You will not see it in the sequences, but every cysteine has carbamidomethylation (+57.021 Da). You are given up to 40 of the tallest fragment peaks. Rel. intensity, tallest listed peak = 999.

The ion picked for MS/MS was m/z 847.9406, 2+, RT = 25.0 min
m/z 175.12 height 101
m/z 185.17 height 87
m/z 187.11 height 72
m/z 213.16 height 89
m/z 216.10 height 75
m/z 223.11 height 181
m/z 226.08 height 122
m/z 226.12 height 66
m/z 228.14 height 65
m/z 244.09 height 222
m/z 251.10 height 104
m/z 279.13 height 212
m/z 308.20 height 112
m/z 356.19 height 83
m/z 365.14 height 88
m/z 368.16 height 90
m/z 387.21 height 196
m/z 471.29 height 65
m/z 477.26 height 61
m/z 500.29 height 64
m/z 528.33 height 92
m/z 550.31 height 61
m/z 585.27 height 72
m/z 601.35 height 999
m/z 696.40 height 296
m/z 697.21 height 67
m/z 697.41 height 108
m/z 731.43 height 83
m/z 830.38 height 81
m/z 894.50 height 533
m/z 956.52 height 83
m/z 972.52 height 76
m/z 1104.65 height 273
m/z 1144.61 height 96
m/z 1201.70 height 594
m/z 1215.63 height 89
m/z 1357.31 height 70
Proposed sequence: SYNEPPLPTPAGPQVK 90%
Calculated mass: 1693.8675 Da | Precursor mass error: -0.5 ppm | Bond coverage: 7 of 15 | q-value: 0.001 | Protein: Sperm head and tail associated protein-like (LOC106003490, A0A8U0T948) | Protein positions: 491-506 | Observed mass: 1693.867 Da | Order not shown by the fragments: S1-Y2, P6-L7, P8-T9, P10-G12, P13-K16
Fragment annotation:
216.10,internal-NE-CO
223.11,a2
226.08,internal-NE-H2O
226.12,internal-PQ
228.14,internal-QV
244.09,internal-NE
251.10,b2
308.20,internal-PPL
365.14,b3
471.29,y4
601.35,y12^2
696.40,y7
894.50,y9
1104.65,y11
1201.70,y12

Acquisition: Material from Mustela nigripes was analysed. Conditions of this sample: material: semen (pooled by diet group); method: C18 nanoLC 60 min, Orbitrap Exploris 480, data-dependent acquisition. The proteins underwent trypsin digestion.